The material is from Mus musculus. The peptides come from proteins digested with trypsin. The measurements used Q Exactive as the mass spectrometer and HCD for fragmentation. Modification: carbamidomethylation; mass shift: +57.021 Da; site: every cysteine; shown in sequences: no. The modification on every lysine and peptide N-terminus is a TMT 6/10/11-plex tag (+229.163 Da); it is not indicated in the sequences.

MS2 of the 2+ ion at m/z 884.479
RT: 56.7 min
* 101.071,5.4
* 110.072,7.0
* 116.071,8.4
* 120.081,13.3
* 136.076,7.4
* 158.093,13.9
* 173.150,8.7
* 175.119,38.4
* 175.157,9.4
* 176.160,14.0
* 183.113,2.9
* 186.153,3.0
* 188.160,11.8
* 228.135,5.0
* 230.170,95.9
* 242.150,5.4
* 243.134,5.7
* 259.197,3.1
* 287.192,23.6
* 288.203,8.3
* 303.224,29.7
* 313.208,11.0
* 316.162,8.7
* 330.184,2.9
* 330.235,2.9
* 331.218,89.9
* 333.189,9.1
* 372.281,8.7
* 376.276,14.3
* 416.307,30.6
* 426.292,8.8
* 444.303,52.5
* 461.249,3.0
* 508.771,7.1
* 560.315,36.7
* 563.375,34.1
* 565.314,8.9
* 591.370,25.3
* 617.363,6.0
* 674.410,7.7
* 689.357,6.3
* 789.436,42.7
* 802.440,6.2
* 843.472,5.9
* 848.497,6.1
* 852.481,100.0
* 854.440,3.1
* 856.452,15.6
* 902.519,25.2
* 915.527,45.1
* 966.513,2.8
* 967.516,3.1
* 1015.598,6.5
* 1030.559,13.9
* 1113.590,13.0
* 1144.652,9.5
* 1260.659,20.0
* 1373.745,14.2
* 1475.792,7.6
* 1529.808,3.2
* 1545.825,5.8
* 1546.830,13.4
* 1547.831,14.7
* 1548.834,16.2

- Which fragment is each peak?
  852.481  parent-64^2
230.170  intact tag
331.218  b1
444.303  b2
915.527  y8
789.436  b5-64
175.119  y1
560.315  y5
563.375  a3
416.307  a2
303.224  a1
591.370  b3
902.519  b6-64
1260.659  y11-64
1373.745  y12-64
158.093  y1-17
1030.559  y9
120.081  immonium F
1113.590  y10-64
1144.652  b8-64
333.189  y3
426.292  b2-18
316.162  y3-17
674.410  b4-64
1015.598  b7-64
689.357  y6
802.440  y7
243.134  internal IE
101.071  immonium Q
228.135  internal VQ
967.516  b6 M+1
461.249  y4
966.513  b6

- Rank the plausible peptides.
  TIFM(+15.99)DLIEVQSAR
Estimated probability: 99%
Also possible: n/a

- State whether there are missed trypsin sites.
  No missed cleavages.

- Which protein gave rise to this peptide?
  Peroxisomal acyl-coenzyme A oxidase 3 (Acox3, Q9EPL9), residues 372 to 384.

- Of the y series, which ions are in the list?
  y1, y3, y4, y5, y6, y7, y8 and y9.

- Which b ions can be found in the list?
  b1, b2, b3 and b6.